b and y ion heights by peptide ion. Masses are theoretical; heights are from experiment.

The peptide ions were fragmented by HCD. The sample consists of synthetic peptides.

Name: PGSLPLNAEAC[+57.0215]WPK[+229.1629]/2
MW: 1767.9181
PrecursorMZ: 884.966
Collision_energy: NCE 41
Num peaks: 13
155.08 280 b2
242.11 559 b3
355.20 50 b4
376.28 270 y1
452.25 30 b5
473.33 999 y2
565.33 20 b6
659.41 110 y3
819.44 80 y4
890.48 70 y5
1019.52 30 y6
1090.56 20 y7
1204.60 20 y8

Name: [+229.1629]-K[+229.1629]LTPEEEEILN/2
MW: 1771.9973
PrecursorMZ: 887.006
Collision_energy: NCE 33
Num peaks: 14
133.06 40 y1
246.14 70 y2
514.33 60 b5++
578.85 100 b6++
587.43 40 b1
643.37 240 b7++
700.51 30 b2
707.90 999 b8++
764.44 260 b9++
801.56 70 b3
820.98 40 b10++
1156.70 10 b6
1285.74 10 b7
1414.78 40 b8

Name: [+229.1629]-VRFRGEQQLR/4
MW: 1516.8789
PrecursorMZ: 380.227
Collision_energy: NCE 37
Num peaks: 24
175.12 999 y1
243.17 250 b2++
263.51 40 b4+++
282.52 20 b5+++
288.20 440 y2
316.71 40 b3++
325.53 140 b6+++
329.24 150 b1
368.22 160 b7+++
394.76 30 b4++
410.90 100 b8+++
416.26 250 y3
423.27 50 b5++
448.60 60 b9+++
485.34 30 b2
487.79 390 b6++
517.28 150 y8++
544.32 140 y4
551.82 210 b7++
615.85 40 b8++
632.41 70 b3
672.39 30 b9++
673.36 60 y5
730.38 90 y6

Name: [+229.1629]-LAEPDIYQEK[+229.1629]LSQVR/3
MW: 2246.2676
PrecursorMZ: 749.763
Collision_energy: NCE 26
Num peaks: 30
175.12 260 y1
274.19 40 y2
343.25 230 b1
402.25 30 y3
414.29 100 b2
480.31 240 y6++
489.28 70 y4
543.33 400 b3
544.83 40 y7++
602.36 50 y5
608.86 70 y8++
690.40 70 y9++
746.94 999 y10++
755.41 500 b5
804.45 10 y11++
823.46 130 b10++
852.98 450 y12++
868.50 100 b6
880.01 100 b11++
917.50 70 y13++
923.52 60 b12++
953.02 240 y14++
959.62 10 y6
987.55 110 b13++
1031.56 30 b7
1037.09 190 b14++
1088.66 20 y7
1216.72 20 y8
1288.66 30 b9
1379.78 10 y9

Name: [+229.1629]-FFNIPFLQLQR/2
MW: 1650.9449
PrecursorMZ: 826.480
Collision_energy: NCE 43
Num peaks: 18
175.12 410 y1
303.18 80 y2
377.24 559 b1
416.26 80 y3
524.31 340 b2
544.32 50 y4
638.35 999 b3
657.40 60 y5
751.43 539 b4
804.47 30 y6
848.49 30 b5
901.53 390 y7
995.56 120 b6
1014.61 60 y8
1108.64 40 b7
1128.65 80 y9
1236.70 10 b8
1275.72 100 y10

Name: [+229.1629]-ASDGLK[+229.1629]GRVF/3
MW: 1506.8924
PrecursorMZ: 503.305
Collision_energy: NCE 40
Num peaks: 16
166.09 60 y1
265.15 30 y2
301.21 80 b1
388.24 70 b2
418.27 10 y5++
421.26 160 y3
474.81 10 y6++
478.28 30 y4
503.27 180 b3
503.32 999 y7++
515.82 100 b6++
544.33 60 b7++
560.29 110 b4
560.84 40 y8++
604.35 60 y9++
673.37 20 b5

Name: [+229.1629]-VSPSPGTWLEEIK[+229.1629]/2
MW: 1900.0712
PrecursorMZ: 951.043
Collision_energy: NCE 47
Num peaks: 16
329.24 999 b1
376.28 659 y1
416.27 669 b2
489.36 320 y2
513.32 40 b3
600.36 240 b4
618.40 170 y3
747.45 140 y4
754.43 70 b6
855.48 90 b7
860.53 90 y5
1041.56 30 b8
1046.61 30 y6
1204.68 10 y8
1283.68 20 b10
1301.73 10 y9

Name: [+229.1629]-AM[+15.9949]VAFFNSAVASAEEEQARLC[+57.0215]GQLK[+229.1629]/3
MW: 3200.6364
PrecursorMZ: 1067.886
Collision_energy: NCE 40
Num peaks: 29
301.21 999 b1
376.28 819 y1
448.24 370 b2
489.36 250 y2
547.31 250 b3
617.42 70 y3
618.35 310 b4
651.88 170 y9++
674.44 370 y4
716.40 140 y10++
765.42 290 b5
780.92 130 y11++
834.47 240 y5
880.96 80 y13++
912.49 100 b6
924.48 90 y14++
947.55 250 y6
960.00 130 y15++
1009.53 70 y16++
1026.53 70 b7
1045.05 70 y17++
1088.57 80 y18++
1113.56 40 b8
1145.59 110 y19++
1184.60 50 b9
1219.12 60 y20++
1293.12 100 b22++
1302.75 60 y9
1560.84 60 y11

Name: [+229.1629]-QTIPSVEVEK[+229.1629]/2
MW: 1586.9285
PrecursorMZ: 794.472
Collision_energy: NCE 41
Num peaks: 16
358.23 789 b1
376.28 370 y1
459.28 999 b2
505.32 230 y2
572.36 320 b3
604.39 190 y3
669.41 10 b4
733.43 120 y4
756.45 60 b5
832.50 50 y5
855.51 30 b6
919.53 60 y6
984.56 40 b7
1016.58 310 y7
1129.67 20 y8
1230.71 20 y9

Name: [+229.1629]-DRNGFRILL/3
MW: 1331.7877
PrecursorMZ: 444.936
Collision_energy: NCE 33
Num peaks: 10
132.10 999 y1
245.19 399 y2
251.15 799 b2++
308.17 200 b3++
345.20 599 b1
410.22 399 b5++
488.27 200 b6++
494.81 999 y8++
718.46 399 y6
832.50 200 y7

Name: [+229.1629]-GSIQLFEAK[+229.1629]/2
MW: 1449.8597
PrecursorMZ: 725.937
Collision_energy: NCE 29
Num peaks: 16
287.19 90 b1
374.22 310 b2
376.28 609 y1
447.31 999 y2
487.31 649 b3
576.36 500 y3
615.37 749 b4
723.42 859 y4
728.45 799 b5
836.51 549 y5
875.52 460 b6
964.57 569 y6
1004.56 869 b7
1075.60 559 b8
1077.65 270 y7
1164.68 180 y8

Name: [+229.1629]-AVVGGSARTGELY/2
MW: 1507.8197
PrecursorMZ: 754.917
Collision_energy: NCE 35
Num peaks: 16
182.08 110 y1
295.17 100 y2
301.21 999 b1
400.28 779 b2
464.28 160 b8++
499.34 330 b3
556.37 100 b4
607.84 480 b11++
613.39 120 b5
664.38 120 b12++
700.42 220 b6
771.46 70 b7
953.47 90 y9
1010.49 260 y10
1109.56 200 y11
1208.63 170 y12

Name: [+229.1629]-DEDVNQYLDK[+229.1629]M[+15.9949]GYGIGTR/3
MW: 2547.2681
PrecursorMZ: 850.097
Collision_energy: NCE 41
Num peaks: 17
175.12 270 y1
276.17 30 y2
333.19 90 y3
345.20 300 b1
474.24 180 b2
503.29 90 y5
589.27 999 b3
614.34 20 y9++
666.36 50 y6
688.34 270 b4
723.38 190 y7
802.38 250 b5
839.94 30 b10++
930.44 200 b6
1093.50 80 b7
1206.58 40 b8
1321.61 80 b9

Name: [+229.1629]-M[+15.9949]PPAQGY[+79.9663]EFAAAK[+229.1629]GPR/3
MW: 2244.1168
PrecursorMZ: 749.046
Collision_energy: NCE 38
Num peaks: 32
165.10 10 y3++
175.12 140 y1
272.17 190 y2
329.19 320 y3
343.73 110 y4++
377.21 999 b1
379.25 210 y5++
414.77 210 y6++
450.28 180 y7++
474.26 40 b2
523.82 320 y8++
588.34 60 y9++
642.35 110 b4
686.45 70 y4
709.86 30 y10++
738.37 170 y11++
757.49 120 y5
770.41 100 b5
802.40 20 y12++
827.43 40 b6
828.53 140 y6
837.91 180 y13++
886.44 500 y14++
899.56 120 y7
934.97 949 y15++
1046.63 90 y8
1175.67 60 y9
1199.50 30 b8
1418.70 20 y10
1475.72 60 y11
1674.82 20 y13
1771.87 20 y14